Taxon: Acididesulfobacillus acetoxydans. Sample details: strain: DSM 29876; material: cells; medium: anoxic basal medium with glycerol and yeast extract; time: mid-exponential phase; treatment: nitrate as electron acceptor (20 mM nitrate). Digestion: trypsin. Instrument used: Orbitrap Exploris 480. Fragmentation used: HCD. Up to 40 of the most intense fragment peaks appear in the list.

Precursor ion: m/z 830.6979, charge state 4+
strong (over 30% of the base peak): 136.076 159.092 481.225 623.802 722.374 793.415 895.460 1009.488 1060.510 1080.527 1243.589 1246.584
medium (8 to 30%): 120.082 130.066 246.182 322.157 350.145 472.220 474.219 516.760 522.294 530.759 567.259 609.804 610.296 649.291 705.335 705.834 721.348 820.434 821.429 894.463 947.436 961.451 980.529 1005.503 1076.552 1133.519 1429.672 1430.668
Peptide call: EMVKGDLAEALKGADIFIGVSVANAVTQDMVK
Match probability: 60%
Annotation: 120.08 imm(F); 246.18 y2; 721.35 y6; 820.43 y7; 821.43 b16²⁺; 980.53 y19-H2O²⁺; 1005.50 y9; 1076.55 y10
Further peaks fit a co-eluting peptide: IPENPHDSAVWYADTAAEFEVK (3+), giving 522.29 y4; 722.37 y6; 793.42 y7; 894.46 y8; 1009.49 y9; 1060.51 b10; 1080.53 y10; 1243.59 y11; 1246.58 b11; 1429.67 y12